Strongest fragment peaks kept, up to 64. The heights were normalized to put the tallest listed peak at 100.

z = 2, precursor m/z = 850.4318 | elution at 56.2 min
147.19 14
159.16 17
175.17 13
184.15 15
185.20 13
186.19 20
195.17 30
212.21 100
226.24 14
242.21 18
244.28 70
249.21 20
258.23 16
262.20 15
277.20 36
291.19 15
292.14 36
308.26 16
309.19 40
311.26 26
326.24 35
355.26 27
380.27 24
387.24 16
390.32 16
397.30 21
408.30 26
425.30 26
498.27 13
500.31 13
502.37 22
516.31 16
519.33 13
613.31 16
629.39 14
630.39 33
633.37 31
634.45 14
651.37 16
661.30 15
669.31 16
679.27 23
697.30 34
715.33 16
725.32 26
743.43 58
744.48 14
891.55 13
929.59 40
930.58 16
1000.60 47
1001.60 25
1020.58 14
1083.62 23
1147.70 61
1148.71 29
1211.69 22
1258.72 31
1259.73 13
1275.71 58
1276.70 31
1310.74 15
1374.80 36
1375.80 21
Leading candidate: NPNVQFAWLQEEPK
Est. probability: 0.99
Molecular formula: C78H114N20O23; Precursor mass error: +7.3 ppm; Share of listed intensity explained: 62%; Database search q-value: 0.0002; From protein: 2-oxoglutarate dehydrogenase subunit, putative (Tb11.47.0004, Q387A7); Protein positions: 935-948; Protein's organism: Trypanosoma brucei
Marked peaks: 147.19: y1, 244.28: y2, 502.37: y4, 630.39: y5, 743.43: y6, 929.59: y7, 1000.60: y8, 1147.70: y9, 1275.71: y10, 1374.80: y11, 212.21: b2, 326.24: b3, 425.30: b4, 226.24: y2-H2O, 355.26: y3-H2O, 613.31: y5-NH3, 1258.72: y10-NH3, 195.17: b2-NH3, 308.26: b3-H2O, 309.19: b3-NH3, 408.30: b4-NH3, 1310.74: b11-NH3, 184.15: a2, 397.30: a4, 159.16: Imm-W, 744.48: y6 iso1, 930.58: y7 iso1, 1001.60: y8 iso1, 1148.71: y9 iso1, 1259.73: y10-NH3 iso1, 1276.70: y10 iso1, 1375.80: y11 iso1

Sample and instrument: Organism: Trypanosoma brucei. enzyme=trypsin. These are HCD spectra acquired on Orbitrap Fusion Lumos. Fragment m/z values are accurate only to about 0.5.